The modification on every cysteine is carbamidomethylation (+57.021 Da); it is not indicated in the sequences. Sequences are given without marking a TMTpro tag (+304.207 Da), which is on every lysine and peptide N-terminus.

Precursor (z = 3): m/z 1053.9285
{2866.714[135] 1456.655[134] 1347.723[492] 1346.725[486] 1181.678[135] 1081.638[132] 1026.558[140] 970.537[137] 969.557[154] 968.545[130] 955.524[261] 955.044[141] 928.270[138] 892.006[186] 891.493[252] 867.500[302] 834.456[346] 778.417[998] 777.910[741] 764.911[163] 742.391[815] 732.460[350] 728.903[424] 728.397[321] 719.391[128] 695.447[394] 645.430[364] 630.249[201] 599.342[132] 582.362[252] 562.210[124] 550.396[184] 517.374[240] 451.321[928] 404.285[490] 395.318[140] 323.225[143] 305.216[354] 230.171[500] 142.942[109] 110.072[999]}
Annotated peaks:
* 451.321 = y1 +K
* 582.362 = y2 +M
* 695.447 = y3 +L
* 867.500 = y5 +GD
* 968.545 = y6 +T
* 1081.638 = y7 +L
* 404.285 = b1 +V
* 517.374 = b2 +L
* 645.430 = b3 +Q
* 732.460 = b4 +S
* 1346.725 = b10
* 742.391 = b11^2+ +H
* 777.910 = b12^2+ +A
* 834.456 = b13^2+ +I
* 110.072 = imm. H
* 305.216 = cleaved tag
* 778.417 = b12^2+ isotope
* 969.557 = y6 isotope
* 1347.723 = b10 isotope
Putative peptide: VLQSPVSSEDHAILQAVLTGDLMK
Match confidence: confident, 99%
Share of listed intensity explained: 68%
Cleavages seen: 14 of 23
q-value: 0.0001
Neutral mass: 3158.764 Da
Stretches of unproven order: P5-D10, L14-V17, G20-D21

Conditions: Species of origin: Mus musculus. The sample: material: medial prefrontal cortex. Digestion was done with trypsin. The measurements were made on Orbitrap Fusion Lumos.